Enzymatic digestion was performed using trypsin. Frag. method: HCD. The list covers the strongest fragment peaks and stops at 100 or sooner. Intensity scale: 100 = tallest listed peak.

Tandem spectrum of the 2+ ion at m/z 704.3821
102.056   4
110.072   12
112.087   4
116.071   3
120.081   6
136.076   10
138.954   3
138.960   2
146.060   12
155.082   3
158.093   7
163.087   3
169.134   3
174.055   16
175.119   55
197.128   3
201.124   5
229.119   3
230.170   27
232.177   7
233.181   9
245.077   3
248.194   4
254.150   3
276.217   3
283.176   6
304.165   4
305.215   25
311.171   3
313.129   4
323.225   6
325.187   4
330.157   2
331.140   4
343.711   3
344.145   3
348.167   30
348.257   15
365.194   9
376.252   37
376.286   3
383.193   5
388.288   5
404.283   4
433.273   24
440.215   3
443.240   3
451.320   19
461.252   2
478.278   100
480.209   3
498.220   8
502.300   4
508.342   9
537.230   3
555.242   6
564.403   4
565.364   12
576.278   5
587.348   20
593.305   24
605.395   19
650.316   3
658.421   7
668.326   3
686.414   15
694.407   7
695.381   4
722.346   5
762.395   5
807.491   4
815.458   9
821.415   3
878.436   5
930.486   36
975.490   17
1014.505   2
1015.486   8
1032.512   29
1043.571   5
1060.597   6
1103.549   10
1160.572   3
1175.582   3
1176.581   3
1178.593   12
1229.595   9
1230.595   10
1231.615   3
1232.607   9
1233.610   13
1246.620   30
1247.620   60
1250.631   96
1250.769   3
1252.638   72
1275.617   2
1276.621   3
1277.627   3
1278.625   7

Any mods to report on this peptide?
Yes, it has a TMTpro tag on the N-terminus and oxidation to kynurenine on W9.

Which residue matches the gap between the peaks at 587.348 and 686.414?
It works out to 99.066, which fits valine (V) (residue mass 99.068).

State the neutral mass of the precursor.
1406.750 Da, from (m/z − 1.00728) × 2.

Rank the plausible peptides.
(+304.21)-AGPGVEDLW(+3.99)R, highly likely, 90%

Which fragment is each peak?
ion	m/z
immonium E	102.056
immonium R-NH3	112.087
y1-NH3	158.093
y1	175.119
internal PGV	254.150
cleaved tag	305.215
internal GPGV	311.171
internal VED	344.145
y2-NH3	348.167
a1	348.257
y2	365.194
b1	376.252
internal PGVE	383.193
b2	433.273
y3-NH3	461.252
y3	478.278
internal PGVED	498.220
y4-NH3	576.278
b4	587.348
y4	593.305
a5	658.421
b5	686.414
precursor-H2O(2+)	695.381
y5	722.346
b6	815.458
y6	821.415
y7	878.436
b7	930.486
y8	975.490
y9-H2O	1014.505
y9-NH3	1015.486
y9	1032.512
b8	1043.571